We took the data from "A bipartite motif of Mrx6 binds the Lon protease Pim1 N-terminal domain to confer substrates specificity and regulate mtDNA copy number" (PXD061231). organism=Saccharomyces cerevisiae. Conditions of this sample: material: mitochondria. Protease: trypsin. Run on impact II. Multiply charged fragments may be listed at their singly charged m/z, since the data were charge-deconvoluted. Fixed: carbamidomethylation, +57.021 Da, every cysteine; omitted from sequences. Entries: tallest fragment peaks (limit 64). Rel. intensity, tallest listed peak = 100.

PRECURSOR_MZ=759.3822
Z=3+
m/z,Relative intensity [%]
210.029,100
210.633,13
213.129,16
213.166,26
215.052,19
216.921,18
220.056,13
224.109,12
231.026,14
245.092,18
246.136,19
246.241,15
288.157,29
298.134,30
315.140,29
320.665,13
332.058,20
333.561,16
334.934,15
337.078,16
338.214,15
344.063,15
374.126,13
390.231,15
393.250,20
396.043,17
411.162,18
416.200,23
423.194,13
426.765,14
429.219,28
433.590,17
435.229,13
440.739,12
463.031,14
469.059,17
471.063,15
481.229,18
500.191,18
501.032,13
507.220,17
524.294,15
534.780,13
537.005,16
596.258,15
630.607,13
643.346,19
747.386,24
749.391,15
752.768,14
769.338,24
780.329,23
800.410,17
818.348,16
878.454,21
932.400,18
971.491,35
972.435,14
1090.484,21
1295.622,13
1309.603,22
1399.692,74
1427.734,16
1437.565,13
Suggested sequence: FSTPLMSIPLVECTVTEHSK (confidence 60%) / another sequence or form (confidence 40%)
Annotated peaks: 481.23 (y8^2+), 1090.48 (y9), 1399.69 (y12), 800.41 (y14^2+)